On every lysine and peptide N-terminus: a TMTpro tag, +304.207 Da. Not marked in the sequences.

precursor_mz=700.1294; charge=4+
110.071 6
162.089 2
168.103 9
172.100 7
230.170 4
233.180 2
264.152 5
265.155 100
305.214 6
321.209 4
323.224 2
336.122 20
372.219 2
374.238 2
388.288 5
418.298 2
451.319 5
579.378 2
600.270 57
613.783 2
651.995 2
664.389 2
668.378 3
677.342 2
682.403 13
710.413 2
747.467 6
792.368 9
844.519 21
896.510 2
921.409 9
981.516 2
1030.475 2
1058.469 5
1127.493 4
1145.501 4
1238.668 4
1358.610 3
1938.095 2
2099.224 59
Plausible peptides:
  NEEDEHSVNYKPPAQK | very high, 99%
Mods: only the fixed ones
Precursor error: +0.7 ppm
Intensity explained: 23%
Bond coverage: 10 of 15
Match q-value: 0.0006
Protein match: Rho GDP-dissociation inhibitor 1 (Arhgdia, Q99PT1)
Residues: 18-33
Organism: Mus musculus
Neutral mass: 2796.488 Da
Peptide ends: one end was not made by the enzyme
Stretches of unproven order: N1-E3, V8-N9, Y10-K11, P13-A14
Peak labels:
- y1, 451.319
- y2, 579.378
- y4, 747.467
- y4²⁺, 374.238
- y5, 844.519
- b3, 677.342
- b4, 792.368
- b5, 921.409
- b6, 1058.469
- b7, 1145.501
- b9, 1358.610
- b11³⁺, 651.995
- b7-H2O, 1127.493
- b8-H2O²⁺, 613.783
- a6, 1030.475
- int. NYK, 710.413
- immonium H, 110.071
- cleaved tag, 305.214

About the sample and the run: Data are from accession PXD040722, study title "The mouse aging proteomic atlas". Species: Mus musculus. Recorded for this sample: strain: C57BL/6J; genotype: wild type; mixed in run: ages 6, 15, 24 and 30 months. The digestion used trypsin. The measurements were made on Orbitrap Fusion Lumos.